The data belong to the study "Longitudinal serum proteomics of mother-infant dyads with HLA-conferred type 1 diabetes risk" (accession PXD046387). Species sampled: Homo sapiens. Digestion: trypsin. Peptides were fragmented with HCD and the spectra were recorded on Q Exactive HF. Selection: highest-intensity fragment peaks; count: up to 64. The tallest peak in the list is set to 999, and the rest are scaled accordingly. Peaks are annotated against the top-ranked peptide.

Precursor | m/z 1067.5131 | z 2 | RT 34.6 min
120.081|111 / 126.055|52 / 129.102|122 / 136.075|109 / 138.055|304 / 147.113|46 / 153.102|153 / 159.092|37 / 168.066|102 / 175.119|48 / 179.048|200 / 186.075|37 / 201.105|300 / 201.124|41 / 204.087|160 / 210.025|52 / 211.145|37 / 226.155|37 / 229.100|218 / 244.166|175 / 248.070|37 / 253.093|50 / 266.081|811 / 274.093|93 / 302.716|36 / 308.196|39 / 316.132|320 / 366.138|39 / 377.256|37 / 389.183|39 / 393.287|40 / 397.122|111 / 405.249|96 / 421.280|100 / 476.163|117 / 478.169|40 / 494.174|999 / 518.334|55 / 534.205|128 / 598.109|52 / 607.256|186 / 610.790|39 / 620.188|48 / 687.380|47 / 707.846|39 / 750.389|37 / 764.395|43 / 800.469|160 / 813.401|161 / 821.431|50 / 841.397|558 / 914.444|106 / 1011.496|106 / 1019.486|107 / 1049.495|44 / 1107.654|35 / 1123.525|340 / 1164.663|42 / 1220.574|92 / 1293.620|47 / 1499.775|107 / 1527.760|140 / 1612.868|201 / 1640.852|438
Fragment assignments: y(4) (494.174), y(2) (266.081), b(8) (841.397), b(16) (1640.852), b(11) (1123.525), internal PMS (316.132), internal PM-CO (201.105), internal PM (229.100), a(16) (1612.868), y(1) (179.048), y(5) (607.256), a(8) (813.401), b(15) (1527.760), b(5) (534.205), y(4)-H2O (476.163), y(3) (397.122), a(15) (1499.775), y(8) (914.444), y(9) (1011.496), internal PPLL (421.280), internal PPLP (405.249), b(12) (1220.574), internal PPPLL (518.334), b(2) (253.093), y(12) (1293.620), b(15) 2+ (764.395), b(12) 2+ (610.790), internal PPL (308.196), b(14) 2+ (707.846), internal PL (211.145), y(2)-H2O (248.070)
Sequences that fit: {"DHSHGPPLPQGPPPLLPMSC(cam)": "very high"}
Mods: carbamidomethylation on C20 | Formula: C94H144N26O27S2 | Precursor mass error: -0.9 ppm | Bonds covered: 11 of 19 | Organism: Homo sapiens | Cleavage: one end was not made by the enzyme | Residues whose order the peaks leave open: D1-H2, S3-G5, P6-L8, P9-G11